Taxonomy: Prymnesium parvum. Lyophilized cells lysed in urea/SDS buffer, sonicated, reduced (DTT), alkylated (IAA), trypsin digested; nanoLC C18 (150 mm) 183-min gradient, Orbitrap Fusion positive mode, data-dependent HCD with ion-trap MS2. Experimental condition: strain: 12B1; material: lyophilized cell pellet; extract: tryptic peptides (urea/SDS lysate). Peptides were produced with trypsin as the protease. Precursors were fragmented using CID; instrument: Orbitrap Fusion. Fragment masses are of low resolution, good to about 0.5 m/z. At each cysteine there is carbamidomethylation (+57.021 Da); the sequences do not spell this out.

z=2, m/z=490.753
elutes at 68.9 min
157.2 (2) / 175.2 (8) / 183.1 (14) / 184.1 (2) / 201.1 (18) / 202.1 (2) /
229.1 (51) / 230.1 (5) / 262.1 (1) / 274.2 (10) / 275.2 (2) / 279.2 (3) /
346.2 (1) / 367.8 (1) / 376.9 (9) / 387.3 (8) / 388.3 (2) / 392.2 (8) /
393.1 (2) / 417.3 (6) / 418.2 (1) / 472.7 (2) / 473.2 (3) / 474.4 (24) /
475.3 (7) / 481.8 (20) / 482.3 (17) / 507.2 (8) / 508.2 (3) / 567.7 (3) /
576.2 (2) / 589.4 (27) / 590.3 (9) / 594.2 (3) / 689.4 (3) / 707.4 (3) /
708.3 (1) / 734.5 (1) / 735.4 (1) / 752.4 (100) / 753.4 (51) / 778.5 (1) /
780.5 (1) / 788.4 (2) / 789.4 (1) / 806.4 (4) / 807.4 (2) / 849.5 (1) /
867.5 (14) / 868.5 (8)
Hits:
- LDYDSIVR, 99%
PTMs: none; Theoretical neutral mass: 979.4975 Da; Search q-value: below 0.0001; Species: Prymnesium parvum; Neutral mass: 979.491 Da
What each peak is:
157.2 (2) = y(1)-H2O / 175.2 (8) = y(1) / 183.1 (14) = n/a / 184.1 (2) = n/a / 201.1 (18) = a(2) / 202.1 (2) = n/a /
229.1 (51) = b(2) / 230.1 (5) = n/a / 262.1 (1) = n/a / 274.2 (10) = y(2) / 275.2 (2) = n/a / 279.2 (3) = n/a /
346.2 (1) = n/a / 367.8 (1) = n/a / 376.9 (9) = y(6)^2 / 387.3 (8) = y(3) / 388.3 (2) = y(3) 13C / 392.2 (8) = b(3) /
393.1 (2) = b(3) 13C / 417.3 (6) = n/a / 418.2 (1) = n/a / 472.7 (2) = n/a / 473.2 (3) = n/a / 474.4 (24) = y(4) /
475.3 (7) = y(4) 13C / 481.8 (20) = p-H2O^2 / 482.3 (17) = n/a / 507.2 (8) = b(4) / 508.2 (3) = b(4) 13C / 567.7 (3) = n/a /
576.2 (2) = n/a / 589.4 (27) = y(5) / 590.3 (9) = y(5) 13C / 594.2 (3) = b(5) / 689.4 (3) = b(6)-H2O / 707.4 (3) = b(6) /
708.3 (1) = b(6) 13C / 734.5 (1) = n/a / 735.4 (1) = n/a / 752.4 (100) = y(6) / 753.4 (51) = y(6) 13C / 778.5 (1) = n/a /
780.5 (1) = n/a / 788.4 (2) = b(7)-H2O / 789.4 (1) = n/a / 806.4 (4) = b(7) / 807.4 (2) = b(7) 13C / 849.5 (1) = n/a /
867.5 (14) = y(7) / 868.5 (8) = y(7) 13C